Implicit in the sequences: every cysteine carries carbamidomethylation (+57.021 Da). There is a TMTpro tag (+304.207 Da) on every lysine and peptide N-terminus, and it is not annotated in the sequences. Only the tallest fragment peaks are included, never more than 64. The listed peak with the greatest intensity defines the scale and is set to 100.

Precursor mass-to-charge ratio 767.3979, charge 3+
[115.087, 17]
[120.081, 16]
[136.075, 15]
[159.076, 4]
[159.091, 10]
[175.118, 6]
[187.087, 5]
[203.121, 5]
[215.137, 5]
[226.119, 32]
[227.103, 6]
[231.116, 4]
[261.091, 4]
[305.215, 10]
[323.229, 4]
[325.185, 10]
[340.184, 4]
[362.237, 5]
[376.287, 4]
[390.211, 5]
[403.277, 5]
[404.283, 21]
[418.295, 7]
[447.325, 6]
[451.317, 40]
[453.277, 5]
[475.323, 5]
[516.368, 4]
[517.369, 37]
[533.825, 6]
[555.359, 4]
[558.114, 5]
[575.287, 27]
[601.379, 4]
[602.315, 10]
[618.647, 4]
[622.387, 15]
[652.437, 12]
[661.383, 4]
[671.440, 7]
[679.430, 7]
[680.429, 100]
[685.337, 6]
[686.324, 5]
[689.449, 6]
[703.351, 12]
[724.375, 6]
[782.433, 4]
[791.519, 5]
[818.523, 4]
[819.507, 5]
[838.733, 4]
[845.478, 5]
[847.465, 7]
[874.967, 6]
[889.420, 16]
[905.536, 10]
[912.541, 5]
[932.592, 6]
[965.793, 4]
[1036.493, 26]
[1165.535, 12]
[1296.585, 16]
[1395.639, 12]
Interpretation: VLYPQVMEFWQGQTNR
Chance of being right: 0.99
Precursor mass error: -1.1 ppm
Matched intensity: 63%
Backbone bonds with an ion: 12 of 15
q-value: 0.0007
From protein: Pyridoxine-5'-phosphate oxidase (PNPO, Q9NVS9)
Species: Homo sapiens
Observed mass: 2299.172 Da
Peptide ends: one end was not made by the enzyme
Residues whose order the peaks leave open: P4-Q5, G12-Q13, T14-N15
Fragment ions:
120.081	immonium F
136.075	immonium Y
159.091	immonium W
175.118	y1
203.121	internal VM-CO
226.119	internal PQ
231.116	internal VM
261.091	internal ME
305.215	intact tag
325.185	internal PQV
376.287	a1
390.211	y3
404.283	b1
517.369	b2
575.287	y5
652.437	a3
680.429	b3
685.337	y6-H2O
686.324	y6-NH3
703.351	y6
889.420	y7
905.536	b5
1036.493	y8
1165.535	y9
1296.585	y10
1395.639	y11

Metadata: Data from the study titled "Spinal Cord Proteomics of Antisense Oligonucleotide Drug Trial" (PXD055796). This one is from Homo sapiens. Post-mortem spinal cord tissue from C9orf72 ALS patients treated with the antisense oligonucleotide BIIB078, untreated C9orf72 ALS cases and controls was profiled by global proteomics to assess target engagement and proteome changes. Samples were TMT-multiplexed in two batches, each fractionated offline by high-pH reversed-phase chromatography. The sample: run type: fraction series; material: spinal cord tissue; extract: high-pH reversed-phase peptide fraction; fraction: 28. Cleavage enzyme: trypsin. How were the spectra acquired? On Orbitrap Astral, using HCD.